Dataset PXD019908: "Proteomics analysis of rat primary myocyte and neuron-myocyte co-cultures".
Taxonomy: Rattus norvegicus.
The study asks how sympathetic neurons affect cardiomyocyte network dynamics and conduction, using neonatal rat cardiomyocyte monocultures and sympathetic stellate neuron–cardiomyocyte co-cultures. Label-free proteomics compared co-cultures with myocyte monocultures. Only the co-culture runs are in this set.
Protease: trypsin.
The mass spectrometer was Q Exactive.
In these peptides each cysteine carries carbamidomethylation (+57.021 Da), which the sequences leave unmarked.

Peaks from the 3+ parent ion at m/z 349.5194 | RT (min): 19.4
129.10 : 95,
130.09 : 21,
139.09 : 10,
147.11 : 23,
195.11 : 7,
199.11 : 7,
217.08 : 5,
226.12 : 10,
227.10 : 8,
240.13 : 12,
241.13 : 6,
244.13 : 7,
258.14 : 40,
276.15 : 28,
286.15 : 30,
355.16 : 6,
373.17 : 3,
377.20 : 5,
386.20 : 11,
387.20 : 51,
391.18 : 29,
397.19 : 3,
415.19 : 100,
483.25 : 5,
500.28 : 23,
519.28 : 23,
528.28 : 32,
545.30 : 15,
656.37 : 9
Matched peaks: 147.11 = y1 +K, 276.15 = y2 +E, 391.18 = y3 +D, 519.28 = y4 +K, 286.15 = b2 +RE, 415.19 = b3 +E, 528.28 = b4 +I, 656.37 = b5 +K, 386.20 = b6++ +D, 129.10 = y1-H2O, 130.09 = y1-NH3, 258.14 = y2-H2O, 373.17 = y3-H2O, 397.19 = b3-H2O, 377.20 = b6-H2O++, 387.20 = a3, 500.28 = a4, 244.13 = int KD
Possible identities:
1) REEIKDEK | 0.99
PTMs: none | Calculated mass: 1045.5404 Da | Mass error: -3.8 ppm | Bond coverage: 6 of 7 | From protein: Caldesmon 1 (Cald1, A0A8I6GCL3) | Protein's organism: Rattus norvegicus | Measured neutral mass: 1045.536 Da | Order taken from the database: R1-E2